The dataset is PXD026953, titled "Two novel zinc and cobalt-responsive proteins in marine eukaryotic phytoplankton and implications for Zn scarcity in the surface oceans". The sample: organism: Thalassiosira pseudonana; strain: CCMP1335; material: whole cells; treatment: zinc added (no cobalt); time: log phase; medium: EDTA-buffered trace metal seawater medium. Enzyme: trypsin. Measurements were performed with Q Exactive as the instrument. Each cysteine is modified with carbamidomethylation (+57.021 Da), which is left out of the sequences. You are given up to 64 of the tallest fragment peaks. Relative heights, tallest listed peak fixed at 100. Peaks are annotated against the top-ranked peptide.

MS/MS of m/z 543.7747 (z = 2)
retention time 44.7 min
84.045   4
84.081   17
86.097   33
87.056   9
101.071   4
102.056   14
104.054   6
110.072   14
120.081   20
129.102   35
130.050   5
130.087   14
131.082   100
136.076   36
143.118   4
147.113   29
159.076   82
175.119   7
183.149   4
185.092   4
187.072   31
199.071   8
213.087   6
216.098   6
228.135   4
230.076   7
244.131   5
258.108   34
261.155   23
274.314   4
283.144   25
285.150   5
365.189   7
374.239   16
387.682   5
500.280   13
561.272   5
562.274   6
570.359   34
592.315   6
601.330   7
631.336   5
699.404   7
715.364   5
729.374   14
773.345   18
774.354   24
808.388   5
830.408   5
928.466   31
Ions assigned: 147.113: y1 | 261.155: y2 | 374.239: y3 | 570.359: y5 | 699.404: y6 | 928.466: y9 | 159.076: b2 | 216.098: b3 | 129.102: y1-H2O | 130.087: y1-NH3 | 244.131: y2-NH3 | 808.388: b9-H2O | 131.082: a2 | 228.135: int. LN | 230.076: int. GGD | 84.045: E-H2O immonium | 84.081: K-NH3 immonium | 86.097: L/I immonium | 87.056: N immonium | 102.056: E immonium
Candidate: SAGGDEPVLNK
Reliability: very strong
Chemical formula: C45H75N13O18
Calculated monoisotopic mass: 1085.5353 Da
Intensity explained: 58%
Bonds covered: 7 of 10
Neutral mass: 1085.535 Da
Stretches of unproven order: S1-A2, G4-D5, P7-V8